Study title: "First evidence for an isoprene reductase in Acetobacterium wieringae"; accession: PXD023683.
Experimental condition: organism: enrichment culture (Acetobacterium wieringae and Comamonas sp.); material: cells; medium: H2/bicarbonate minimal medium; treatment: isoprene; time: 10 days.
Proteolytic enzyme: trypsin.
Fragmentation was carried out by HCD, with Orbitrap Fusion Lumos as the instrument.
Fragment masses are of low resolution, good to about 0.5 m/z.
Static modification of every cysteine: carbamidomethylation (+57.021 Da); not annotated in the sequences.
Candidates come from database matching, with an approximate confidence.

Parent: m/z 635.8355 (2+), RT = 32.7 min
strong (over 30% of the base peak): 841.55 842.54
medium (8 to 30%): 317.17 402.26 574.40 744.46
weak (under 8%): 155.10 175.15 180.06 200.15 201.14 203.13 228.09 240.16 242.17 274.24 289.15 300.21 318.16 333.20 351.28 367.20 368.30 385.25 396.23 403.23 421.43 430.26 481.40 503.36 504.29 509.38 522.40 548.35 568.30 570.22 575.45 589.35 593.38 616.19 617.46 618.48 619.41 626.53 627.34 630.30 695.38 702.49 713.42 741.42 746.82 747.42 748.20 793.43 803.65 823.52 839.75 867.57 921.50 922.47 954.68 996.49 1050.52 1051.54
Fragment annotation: a2 = 175.15, b2 = 203.13, a3 = 289.15, b3-NH3 = 300.21, b3 = 317.17, y3 = 333.20, a4 = 402.26, b4 = 430.26, y5 = 503.36, b5-H2O = 509.38, y6 = 574.40, y6 isotope = 575.45, y8 = 744.46, y9-H2O = 823.52, y9 = 841.55, y9 isotope = 842.54, b10-NH3 = 921.50, y10 = 954.68
Best match: SDNIPGIAGIGEK (confident)
Modifications: none; Formula: C54H91N15O20; Calculated mass: 1269.6565 Da; Explained intensity: 58%; Bonds covered: 7 of 12; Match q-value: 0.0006; Precursor neutral mass: 1269.656 Da; Residues whose order the peaks leave open: S1-D2, G6-I7, G9-I10, G11-K13